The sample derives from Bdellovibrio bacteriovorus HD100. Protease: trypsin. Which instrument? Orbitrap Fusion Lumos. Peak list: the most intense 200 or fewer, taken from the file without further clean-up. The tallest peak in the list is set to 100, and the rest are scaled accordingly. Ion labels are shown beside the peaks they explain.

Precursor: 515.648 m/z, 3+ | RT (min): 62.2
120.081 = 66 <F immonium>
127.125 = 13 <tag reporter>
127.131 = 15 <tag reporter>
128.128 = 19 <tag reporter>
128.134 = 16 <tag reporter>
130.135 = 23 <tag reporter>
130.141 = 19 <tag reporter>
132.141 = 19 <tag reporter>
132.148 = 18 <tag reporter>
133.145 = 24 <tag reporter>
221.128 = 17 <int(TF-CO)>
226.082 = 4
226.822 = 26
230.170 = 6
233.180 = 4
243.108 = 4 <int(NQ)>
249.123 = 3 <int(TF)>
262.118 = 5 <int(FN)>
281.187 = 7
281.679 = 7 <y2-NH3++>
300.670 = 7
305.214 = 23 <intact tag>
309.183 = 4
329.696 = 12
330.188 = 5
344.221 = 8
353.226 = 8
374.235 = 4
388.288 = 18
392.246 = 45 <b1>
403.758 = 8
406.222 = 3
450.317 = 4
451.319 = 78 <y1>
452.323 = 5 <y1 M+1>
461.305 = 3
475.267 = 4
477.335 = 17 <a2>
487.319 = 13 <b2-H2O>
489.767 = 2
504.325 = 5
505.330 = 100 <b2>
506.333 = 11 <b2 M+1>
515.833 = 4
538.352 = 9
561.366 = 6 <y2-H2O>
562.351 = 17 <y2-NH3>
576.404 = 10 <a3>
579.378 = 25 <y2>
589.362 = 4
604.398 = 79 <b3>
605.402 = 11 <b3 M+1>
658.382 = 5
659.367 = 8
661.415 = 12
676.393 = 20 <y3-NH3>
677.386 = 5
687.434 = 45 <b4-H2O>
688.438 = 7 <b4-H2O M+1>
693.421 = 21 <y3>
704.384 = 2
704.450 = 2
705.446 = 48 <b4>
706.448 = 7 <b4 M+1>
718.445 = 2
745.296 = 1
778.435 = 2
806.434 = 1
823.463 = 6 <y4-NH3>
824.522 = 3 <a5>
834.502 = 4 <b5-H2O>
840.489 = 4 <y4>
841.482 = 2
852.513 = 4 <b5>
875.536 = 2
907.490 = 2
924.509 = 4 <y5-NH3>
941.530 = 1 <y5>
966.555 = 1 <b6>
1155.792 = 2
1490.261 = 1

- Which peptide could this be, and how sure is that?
    (+304.21)-SIVTFNQK(+304.21)	near certain

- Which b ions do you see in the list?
  b1, b2, b3, b4, b5 and b6.